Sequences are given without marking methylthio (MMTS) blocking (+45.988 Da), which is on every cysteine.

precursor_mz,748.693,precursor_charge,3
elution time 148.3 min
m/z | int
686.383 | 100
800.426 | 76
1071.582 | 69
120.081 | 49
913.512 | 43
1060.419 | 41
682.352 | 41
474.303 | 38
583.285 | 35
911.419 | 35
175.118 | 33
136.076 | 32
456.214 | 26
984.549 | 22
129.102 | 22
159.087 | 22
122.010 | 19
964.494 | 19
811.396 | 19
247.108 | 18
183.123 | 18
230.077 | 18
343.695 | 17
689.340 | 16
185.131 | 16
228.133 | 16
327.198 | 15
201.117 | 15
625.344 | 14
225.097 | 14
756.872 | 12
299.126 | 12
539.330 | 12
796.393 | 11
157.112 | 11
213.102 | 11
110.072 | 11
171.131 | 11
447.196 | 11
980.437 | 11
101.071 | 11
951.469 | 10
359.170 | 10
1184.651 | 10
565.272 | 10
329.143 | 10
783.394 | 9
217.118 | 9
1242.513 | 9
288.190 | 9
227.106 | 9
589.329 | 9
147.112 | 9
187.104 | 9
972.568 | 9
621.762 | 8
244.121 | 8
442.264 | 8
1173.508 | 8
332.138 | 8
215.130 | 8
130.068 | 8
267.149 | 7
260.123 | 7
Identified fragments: 175.118 -> y1 +R, 474.303 -> y4 +SVI, 589.329 -> y5 +D, 686.383 -> y6 +P, 343.695 -> y6^2+, 800.426 -> y7 +N, 913.512 -> y8 +L, 984.549 -> y9 +A, 1071.582 -> y10 +S, 1184.651 -> y11 +I, 225.097 -> b2 +SH, 583.285 -> b6, 682.352 -> b7 +V, 796.393 -> b8 +N, 911.419 -> b9 +D, 456.214 -> b9^2+, 1060.419 -> b10 +C, 1173.508 -> b11 +I, 783.394 -> y7-NH3, 565.272 -> b6-H2O, 1242.513 -> b12-H2O, 621.762 -> b12-H2O^2+, 228.133 -> int LN, 230.077 -> int ND, 329.143 -> int VND, 110.072 -> immonium H
Leading candidate: SHGSTLVNDCISALNPDSVIR (0.99)
Mods: only the fixed ones; Formula: C92H154N28O33S2; Explained intensity: 58%; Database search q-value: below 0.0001; Observed mass: 2243.057 Da; Residues the ladder does not order: S1-H2, G3-L6, S18-I20

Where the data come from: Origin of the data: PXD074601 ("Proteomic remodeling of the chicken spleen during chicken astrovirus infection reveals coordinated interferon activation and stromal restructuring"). Material from Gallus gallus was analysed. The sample: strain: specific-pathogen-free White Leghorn; material: spleen; time: 4 days post-infection. Enzymatic digestion was performed using trypsin. Run on Q Exactive.